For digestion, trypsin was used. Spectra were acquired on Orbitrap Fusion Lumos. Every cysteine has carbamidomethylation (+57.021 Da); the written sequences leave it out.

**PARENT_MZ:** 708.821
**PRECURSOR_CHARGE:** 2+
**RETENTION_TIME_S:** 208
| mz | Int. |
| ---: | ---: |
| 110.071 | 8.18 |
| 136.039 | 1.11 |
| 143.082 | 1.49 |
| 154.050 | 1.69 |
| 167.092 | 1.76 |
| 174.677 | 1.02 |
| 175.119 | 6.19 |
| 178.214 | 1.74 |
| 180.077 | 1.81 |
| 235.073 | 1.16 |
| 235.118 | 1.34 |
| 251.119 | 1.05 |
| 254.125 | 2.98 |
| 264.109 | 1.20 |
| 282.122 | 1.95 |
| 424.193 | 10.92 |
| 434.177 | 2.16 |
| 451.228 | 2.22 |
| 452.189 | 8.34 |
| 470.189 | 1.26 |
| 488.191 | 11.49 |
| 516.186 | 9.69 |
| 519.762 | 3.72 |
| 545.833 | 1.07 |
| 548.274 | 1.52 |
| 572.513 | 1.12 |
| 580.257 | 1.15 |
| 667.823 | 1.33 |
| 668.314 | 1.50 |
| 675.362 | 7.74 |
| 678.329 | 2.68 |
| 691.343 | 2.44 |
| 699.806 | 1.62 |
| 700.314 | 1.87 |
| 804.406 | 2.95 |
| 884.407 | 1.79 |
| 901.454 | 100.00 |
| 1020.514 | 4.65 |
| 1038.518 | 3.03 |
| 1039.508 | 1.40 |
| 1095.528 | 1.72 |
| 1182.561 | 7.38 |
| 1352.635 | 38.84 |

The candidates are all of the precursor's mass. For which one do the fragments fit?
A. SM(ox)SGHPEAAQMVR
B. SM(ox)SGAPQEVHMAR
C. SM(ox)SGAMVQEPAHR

Answer: A

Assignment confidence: 0.99
Identified fragments:
m/z 110.071: Imm-H
m/z 143.082: int. AA
m/z 175.119: y1
m/z 235.073: b2
m/z 235.118: int. HP
m/z 451.228: y8^2
m/z 452.189: b5-64
m/z 488.191: a5
m/z 516.186: b5
m/z 519.762: y9^2
m/z 548.274: y10^2
m/z 675.362: y6
m/z 699.806: p-18^2
m/z 700.314: p-17^2
m/z 804.406: y7
m/z 901.454: y8
m/z 1020.514: y9-18
m/z 1038.518: y9
m/z 1095.528: y10
m/z 1182.561: y11